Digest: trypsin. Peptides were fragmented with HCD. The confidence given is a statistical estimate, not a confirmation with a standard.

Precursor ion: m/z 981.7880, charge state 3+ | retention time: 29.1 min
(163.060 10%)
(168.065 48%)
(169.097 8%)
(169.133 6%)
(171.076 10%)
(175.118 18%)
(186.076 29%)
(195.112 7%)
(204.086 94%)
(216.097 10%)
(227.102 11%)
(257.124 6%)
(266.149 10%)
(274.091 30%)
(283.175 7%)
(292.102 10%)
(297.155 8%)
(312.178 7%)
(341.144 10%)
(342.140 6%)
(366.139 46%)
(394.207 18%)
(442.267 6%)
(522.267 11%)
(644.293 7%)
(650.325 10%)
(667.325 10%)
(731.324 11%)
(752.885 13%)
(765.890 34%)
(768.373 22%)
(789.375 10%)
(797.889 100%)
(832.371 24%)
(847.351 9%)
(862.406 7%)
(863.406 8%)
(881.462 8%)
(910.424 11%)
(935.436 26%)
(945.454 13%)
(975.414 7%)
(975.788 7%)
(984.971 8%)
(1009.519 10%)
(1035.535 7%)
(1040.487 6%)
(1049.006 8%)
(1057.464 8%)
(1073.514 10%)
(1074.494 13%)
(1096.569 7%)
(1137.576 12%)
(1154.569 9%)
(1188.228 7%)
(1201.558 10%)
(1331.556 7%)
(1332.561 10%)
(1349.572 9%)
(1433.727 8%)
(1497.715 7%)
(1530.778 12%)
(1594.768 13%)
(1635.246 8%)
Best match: SGASGPENFQVGSMPPAQQQITSGQM[+15.9949]HR (prob. 0.99)
PTMs: oxidation on M26; Calculated mass: 2942.3399 Da; Precursor mass error: +0.8 ppm; Explained intensity: 59%; Bond coverage: 15 of 27; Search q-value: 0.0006; Precursor neutral mass: 2942.342 Da
Fragment assignments: 175.118 y1, 216.097 b3, 266.149 internal PPA, 297.155 internal PAQ, 312.178 y2, 341.144 internal PEN, 342.140 b5-H2O, 394.207 internal PPAQ, 522.267 internal PPAQQ, 644.293 y5, 650.325 internal PPAQQQ, 667.325 y6-CH4SO, 731.324 y6, 765.890 y14-CH4SO++, 768.373 y7-CH4SO, 789.375 y14-NH3++, 797.889 y14++, 832.371 y7, 847.351 b9, 863.406 y15++, 881.462 y8-CH4SO, 935.436 y17++, 945.454 y8, 975.414 b10, 975.788 p-H2O+++, 984.971 y18++, 1009.519 y9-CH4SO, 1040.487 y19-NH3++, 1049.006 y19++, 1057.464 b11-NH3, 1073.514 y9, 1074.494 b11, 1137.576 y10-CH4SO, 1201.558 y10, 1331.556 b14-H2O, 1332.561 b14-NH3, 1349.572 b14, 1433.727 y13-CH4SO, 1497.715 y13, 1530.778 y14-CH4SO, 1594.768 y14